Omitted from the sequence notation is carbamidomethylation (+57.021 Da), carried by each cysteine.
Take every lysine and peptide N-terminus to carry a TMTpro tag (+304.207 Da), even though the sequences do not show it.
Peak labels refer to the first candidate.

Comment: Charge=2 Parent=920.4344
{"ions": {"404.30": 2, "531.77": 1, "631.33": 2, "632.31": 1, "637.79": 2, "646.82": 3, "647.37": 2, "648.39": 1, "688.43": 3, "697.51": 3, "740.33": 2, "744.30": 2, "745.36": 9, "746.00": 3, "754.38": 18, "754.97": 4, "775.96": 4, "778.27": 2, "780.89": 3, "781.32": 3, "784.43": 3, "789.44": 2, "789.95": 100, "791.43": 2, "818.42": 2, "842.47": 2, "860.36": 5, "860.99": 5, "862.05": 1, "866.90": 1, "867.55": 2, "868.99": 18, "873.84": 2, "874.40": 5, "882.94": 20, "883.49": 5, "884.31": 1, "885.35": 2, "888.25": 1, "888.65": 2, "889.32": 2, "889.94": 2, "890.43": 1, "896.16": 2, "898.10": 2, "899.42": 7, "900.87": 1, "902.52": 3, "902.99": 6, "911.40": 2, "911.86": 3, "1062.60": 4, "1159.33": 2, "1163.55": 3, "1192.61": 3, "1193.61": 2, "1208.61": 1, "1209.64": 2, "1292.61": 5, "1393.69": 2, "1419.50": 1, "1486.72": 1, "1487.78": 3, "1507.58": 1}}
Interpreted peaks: b4 784.43, b5 +D 899.42, b6 +Y 1062.60, b7 +T 1163.55, b8 +E 1292.61, b9 +T 1393.69, b10^2 +N 754.38, b11^2 +A 789.95, b12^2 +W 882.94, b10-H2O^2 745.36
Peptide matches: {"VWGHDYTETNAWG": 0.99}
Mods: only the fixed ones
Monoisotopic mass: 1838.8549 Da
Error: -0.3 ppm
Cleavages seen: 9 of 12
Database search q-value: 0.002
Neutral mass: 1838.854 Da

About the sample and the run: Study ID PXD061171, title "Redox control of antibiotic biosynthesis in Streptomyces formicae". The biological material was derived from Streptomyces formicae. Sample details: material: whole-cell biomass; medium: SFM agar; time: 5 days growth. Digestion was done with trypsin. The fragmentation method was CID, and the measurements were made on Orbitrap Eclipse. MS2 resolution: low (0.5 m/z tolerance).